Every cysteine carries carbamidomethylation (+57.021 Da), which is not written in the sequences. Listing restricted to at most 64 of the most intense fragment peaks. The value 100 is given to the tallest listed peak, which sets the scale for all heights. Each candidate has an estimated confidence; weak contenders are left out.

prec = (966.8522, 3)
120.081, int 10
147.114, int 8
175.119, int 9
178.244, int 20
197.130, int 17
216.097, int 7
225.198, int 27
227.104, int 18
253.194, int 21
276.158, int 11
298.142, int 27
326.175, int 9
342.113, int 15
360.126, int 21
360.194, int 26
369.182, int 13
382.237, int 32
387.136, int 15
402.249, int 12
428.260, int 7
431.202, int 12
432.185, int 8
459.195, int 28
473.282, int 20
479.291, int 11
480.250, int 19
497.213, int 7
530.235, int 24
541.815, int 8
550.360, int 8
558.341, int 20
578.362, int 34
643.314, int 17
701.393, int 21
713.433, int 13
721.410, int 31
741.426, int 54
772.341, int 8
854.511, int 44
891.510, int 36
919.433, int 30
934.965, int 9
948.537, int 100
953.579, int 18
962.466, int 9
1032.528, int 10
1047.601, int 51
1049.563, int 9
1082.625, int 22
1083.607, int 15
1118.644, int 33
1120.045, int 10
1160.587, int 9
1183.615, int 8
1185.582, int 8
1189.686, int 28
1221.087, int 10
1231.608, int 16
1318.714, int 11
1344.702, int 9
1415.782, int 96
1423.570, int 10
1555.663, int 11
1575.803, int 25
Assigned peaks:
* 948.537 = y9
* 1415.782 = y14
* 741.426 = b6
* 1047.601 = y10
* 854.511 = b7
* 891.510 = y8
* 578.362 = b5
* 1118.644 = y11
* 382.237 = b3
* 721.410 = y6
* 1189.686 = y12
* 298.142 = PEA internal
* 225.198 = a2
* 360.194 = PVY internal
* 1575.803 = y15
* 1082.625 = b9
* 701.393 = PVYLVE internal
* 253.194 = b2
* 558.341 = y5
* 473.282 = PVYL internal
* 227.104 = EP internal
* 953.579 = b8
* 197.130 = PV internal
* 387.136 = CPE internal
* 713.433 = a6
* 369.182 = PEAA internal
* 402.249 = y3
* 479.291 = b4
* 1318.714 = y13
* 175.119 = y1
* 326.175 = EPV internal
Likeliest peptide: [+26.0157]-LLEPVYLVEIQCPEAAVGGIYGVLNR [90%]
Modified residues: an acetaldehyde adduct on the N-terminus
Intensity explained: 68%
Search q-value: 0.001
Neutral mass: 2897.535 Da
Residues whose order the peaks leave open: L1-L2, I10-Q11, G19-I20, G22-V23, L24-N25

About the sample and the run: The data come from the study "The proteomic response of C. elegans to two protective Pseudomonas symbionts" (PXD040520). The sample originates from Caenorhabditis elegans. The sample: material: whole body; genotype: wild type; treatment: Pseudomonas lurida MYb11; time: 12 h post L4 (young adult); medium: peptone-free medium plates. The protein sample was treated with trypsin for digestion. Run on Orbitrap Fusion Lumos, fragmented with HCD.